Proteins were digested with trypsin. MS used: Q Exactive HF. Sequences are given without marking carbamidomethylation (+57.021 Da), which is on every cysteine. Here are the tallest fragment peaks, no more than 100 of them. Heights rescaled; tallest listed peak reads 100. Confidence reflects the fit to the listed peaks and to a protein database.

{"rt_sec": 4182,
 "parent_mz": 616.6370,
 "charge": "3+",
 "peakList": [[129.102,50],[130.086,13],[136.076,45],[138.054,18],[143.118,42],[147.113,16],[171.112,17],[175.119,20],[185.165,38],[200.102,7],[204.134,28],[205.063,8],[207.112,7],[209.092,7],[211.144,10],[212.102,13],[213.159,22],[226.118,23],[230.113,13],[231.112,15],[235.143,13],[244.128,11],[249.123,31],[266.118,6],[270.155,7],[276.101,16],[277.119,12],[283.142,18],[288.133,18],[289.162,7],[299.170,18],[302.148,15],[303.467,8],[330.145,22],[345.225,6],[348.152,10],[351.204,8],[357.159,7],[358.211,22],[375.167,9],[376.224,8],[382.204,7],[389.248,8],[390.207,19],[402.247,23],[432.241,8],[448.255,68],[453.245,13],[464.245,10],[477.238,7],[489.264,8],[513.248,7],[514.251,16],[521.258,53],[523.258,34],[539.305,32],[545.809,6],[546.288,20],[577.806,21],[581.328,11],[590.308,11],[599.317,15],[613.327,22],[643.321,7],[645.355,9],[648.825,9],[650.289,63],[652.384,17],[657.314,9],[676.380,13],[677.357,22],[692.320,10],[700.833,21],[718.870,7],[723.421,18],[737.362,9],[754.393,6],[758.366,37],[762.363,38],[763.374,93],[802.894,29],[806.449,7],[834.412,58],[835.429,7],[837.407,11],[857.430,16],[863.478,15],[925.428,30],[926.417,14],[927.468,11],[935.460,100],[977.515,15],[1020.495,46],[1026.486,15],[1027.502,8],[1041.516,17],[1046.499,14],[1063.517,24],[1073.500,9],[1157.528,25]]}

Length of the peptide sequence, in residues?
Residue count: 18.

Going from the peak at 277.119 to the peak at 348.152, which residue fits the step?
The separation is 71.033, consistent with alanine (A) at residue mass 71.037.

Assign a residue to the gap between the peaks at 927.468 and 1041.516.
Subtraction gives 114.048, which matches the residue mass of asparagine (N) (114.043).

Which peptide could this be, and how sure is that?
EFAM(+15.99)GAALNGM(+15.99)ALHGGLR - 99%

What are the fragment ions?
521.26 y10^2+, 539.31 y5, 249.12 a2, 402.25 y4, 677.36 y14^2+, 613.33 y12^2+, 330.15 b3-18, 577.81 y11^2+, 175.12 y1, 723.42 y7, 652.38 y6, 1041.52 y10, 863.48 y9-64, 277.12 b2, 927.47 y9, 581.33 y12-64^2+, 837.41 b17^2+, 464.25 y9^2+, 348.15 b3, 645.36 y14-64^2+, 489.26 y10-64^2+, 270.16 y5^2+, 345.23 y3, 545.81 y11-64^2+
Likely interfering peptide: IVYVGDDLPNK, 2+, precursor 616.83. Ions: 147.11 y1, 213.16 b2, 358.21 y3, 376.22 b3, 758.37 y7, 762.36 b7, 857.43 y8, 1020.50 y9